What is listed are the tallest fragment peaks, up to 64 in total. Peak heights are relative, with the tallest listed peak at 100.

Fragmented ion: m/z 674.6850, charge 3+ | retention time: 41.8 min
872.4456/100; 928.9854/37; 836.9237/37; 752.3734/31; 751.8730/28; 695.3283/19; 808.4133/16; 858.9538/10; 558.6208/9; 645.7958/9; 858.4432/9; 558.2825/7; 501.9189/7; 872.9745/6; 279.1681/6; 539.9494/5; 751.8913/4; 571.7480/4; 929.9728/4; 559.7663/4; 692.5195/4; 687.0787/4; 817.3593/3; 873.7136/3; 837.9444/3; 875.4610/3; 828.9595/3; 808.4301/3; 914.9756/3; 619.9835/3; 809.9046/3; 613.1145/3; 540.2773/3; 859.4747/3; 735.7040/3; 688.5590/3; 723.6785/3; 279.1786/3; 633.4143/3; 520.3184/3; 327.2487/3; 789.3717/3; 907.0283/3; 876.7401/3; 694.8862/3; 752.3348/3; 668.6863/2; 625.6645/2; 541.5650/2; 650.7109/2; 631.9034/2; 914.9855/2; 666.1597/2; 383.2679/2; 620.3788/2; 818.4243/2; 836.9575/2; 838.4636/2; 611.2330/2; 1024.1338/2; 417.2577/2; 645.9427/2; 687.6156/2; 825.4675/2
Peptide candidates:
1. SSQRSVARMDGDVIIGALF (90%)
Formula: C86H144N26O28S; Theoretical neutral mass: 2021.0364 Da; Precursor mass error: -1.6 ppm; Bond coverage: 8 of 18; Protein match: Metabotropic glutamate receptor 1 (Grm1, P97772); Order not shown by the fragments: S1-D10, G11-D12
Peak identities: 279.1681 is y(2) | 520.3184 is y(5) | 559.7663 is b(10)^2 | 645.7958 is b(12)^2 | 695.3283 is b(13)^2 | 751.8730 is b(14)^2 | 808.4133 is b(15)^2 | 836.9237 is b(16)^2 | 872.4456 is b(17)^2 | 928.9854 is b(18)^2 | 668.6863 is p-18^3 | 383.2679 is internal VIIG | 752.3734 is b(14)^2 13C

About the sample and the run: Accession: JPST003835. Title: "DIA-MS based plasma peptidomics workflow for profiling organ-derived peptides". Sampled organism(s): Mus musculus. Sample conditions: material: cerebellum; extract: endogenous peptide extract. Digestion protocol: none (no protease). The mass spectrometer used for acquisition was timsTOF HT.